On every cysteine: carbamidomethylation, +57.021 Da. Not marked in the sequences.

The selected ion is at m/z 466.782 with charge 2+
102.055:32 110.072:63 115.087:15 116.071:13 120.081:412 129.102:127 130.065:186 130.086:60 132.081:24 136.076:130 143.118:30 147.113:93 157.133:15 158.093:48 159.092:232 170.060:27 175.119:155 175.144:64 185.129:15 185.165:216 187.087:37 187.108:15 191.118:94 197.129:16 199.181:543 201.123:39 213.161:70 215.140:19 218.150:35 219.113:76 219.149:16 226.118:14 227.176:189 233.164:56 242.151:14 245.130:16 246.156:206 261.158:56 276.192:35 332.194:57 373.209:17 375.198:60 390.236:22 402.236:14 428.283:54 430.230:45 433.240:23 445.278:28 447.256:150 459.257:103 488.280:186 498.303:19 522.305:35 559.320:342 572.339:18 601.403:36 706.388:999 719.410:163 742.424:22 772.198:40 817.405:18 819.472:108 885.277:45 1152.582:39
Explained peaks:
102.055  E immonium
120.081  F immonium
157.133  internal AL-CO
158.093  y1-NH3
175.119  y1
185.129  internal AL
191.118  internal FA-CO
199.181  a2
219.113  internal FA
227.176  b2
233.164  internal LF-CO
246.156  y2
261.158  internal LF
332.194  internal LFA
375.198  y3
445.278  b4
488.280  y4
559.320  y5
706.388  y6
819.472  y7
Ranking: {"LLFALEAR": 0.99}
Mods: none
Chemical formula: C44H73N11O11
Monoisotopic mass: 931.5491 Da
Intensity explained: 60%
Protein: Bilobe protein, conserved (Tb10.6k15.1720, Q38A92)
Observed mass: 931.549 Da

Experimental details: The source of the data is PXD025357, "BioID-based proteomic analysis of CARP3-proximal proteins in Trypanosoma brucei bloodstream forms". The biological source of the sample is Trypanosoma brucei. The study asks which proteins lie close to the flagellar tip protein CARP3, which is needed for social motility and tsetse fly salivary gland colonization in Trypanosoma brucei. Recorded for this sample: material: cells; time: bloodstream form. Protein digestion was performed with trypsin. Mass spectrometer used: Q Exactive. Fragment m/z values are singly charged equivalents where a charge could be assigned, and as recorded otherwise.